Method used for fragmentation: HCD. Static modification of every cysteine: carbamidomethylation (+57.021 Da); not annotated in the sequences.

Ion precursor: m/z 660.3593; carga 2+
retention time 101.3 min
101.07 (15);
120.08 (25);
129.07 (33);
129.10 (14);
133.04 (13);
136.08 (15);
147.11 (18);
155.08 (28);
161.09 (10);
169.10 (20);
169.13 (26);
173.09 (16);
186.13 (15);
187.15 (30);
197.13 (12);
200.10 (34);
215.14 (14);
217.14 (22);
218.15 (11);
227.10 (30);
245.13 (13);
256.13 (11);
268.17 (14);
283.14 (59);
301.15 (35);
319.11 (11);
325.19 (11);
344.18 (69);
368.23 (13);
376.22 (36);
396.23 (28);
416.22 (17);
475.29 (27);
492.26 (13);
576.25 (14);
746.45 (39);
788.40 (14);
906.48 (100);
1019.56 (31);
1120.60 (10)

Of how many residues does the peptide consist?
Residue count: 14.

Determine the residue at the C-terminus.
Lysine, symbol K.

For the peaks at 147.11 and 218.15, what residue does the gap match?
The gap equals 71.04 and corresponds to alanine (A), which has a residue mass of 71.04.

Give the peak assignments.
101.07 is a2 | 129.07 is b2 | 129.10 is y1-H2O | 133.04 is Imm-C(cam) | 147.11 is y1 | 155.08 is internal AT-H2O | 173.09 is internal AT | 187.15 is internal TI-CO | 197.13 is internal TI-H2O | 200.10 is b3 | 215.14 is internal TI | 218.15 is y2 | 283.14 is b4-H2O | 301.15 is b4 | 319.11 is internal CSA | 376.22 is y4 | 396.23 is b5-H2O | 475.29 is y5 | 746.45 is y8 | 906.48 is y9 | 1019.56 is y10 | 1120.60 is y11

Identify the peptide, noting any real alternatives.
{"GAATICSAIVSAAK": "99%"}

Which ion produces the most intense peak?
Identity of m/z 906.48: y9 - the last 9 residues (CSAIVSAAK), charge 1+.

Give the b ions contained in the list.
b2, b3 and b4.

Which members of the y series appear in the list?
y1, y2, y4, y5, y8, y9, y10 and y11.

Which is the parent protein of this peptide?
Cytosol aminopeptidase (LAP3, P28838), residues 308 to 321.